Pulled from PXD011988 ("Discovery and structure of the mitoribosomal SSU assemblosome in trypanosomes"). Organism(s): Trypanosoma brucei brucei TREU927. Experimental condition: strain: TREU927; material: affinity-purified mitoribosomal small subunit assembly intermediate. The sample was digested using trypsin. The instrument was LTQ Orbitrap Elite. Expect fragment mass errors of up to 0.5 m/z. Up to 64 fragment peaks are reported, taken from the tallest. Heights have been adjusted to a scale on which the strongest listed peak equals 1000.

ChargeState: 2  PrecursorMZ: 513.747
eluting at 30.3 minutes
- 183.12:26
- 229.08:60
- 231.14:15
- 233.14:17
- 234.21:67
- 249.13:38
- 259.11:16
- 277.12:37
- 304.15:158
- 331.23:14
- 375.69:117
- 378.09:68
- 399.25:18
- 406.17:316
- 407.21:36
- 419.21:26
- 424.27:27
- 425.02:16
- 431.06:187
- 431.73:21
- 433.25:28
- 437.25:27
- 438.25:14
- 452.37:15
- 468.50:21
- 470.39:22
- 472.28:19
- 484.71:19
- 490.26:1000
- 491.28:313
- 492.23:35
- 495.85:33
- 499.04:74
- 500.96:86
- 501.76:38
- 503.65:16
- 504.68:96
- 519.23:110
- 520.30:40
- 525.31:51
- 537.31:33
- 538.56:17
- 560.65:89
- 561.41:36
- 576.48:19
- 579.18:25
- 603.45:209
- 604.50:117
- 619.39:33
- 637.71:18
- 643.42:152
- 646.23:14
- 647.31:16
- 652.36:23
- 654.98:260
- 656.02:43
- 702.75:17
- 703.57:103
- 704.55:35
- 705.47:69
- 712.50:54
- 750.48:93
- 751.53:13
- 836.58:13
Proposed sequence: EFFIGEER
Confidence in the match: firm
Modified residues: none; Theoretical neutral mass: 1025.4818 Da; Backbone bonds with an ion: 5 of 7; Source protein: Uncharacterized protein (Tb05.45E22.420, Q57Z37); Location: 179-186; Observed mass: 1025.479 Da; Residues whose order the peaks leave open: E1-F2, E7-R8
Assignments: 304.15 = y2, 433.25 = y3, 490.26 = y4, 603.45 = y5, 750.48 = y6, 375.69 = y6^2, 277.12 = b2, 424.27 = b3, 537.31 = b4, 406.17 = b3-H2O, 519.23 = b4-H2O, 705.47 = b6-H2O, 249.13 = a2, 504.68 = precursor-H2O^2, 407.21 = b3-H2O+i, 491.28 = y4+i, 520.30 = b4-H2O+i, 751.53 = y6+i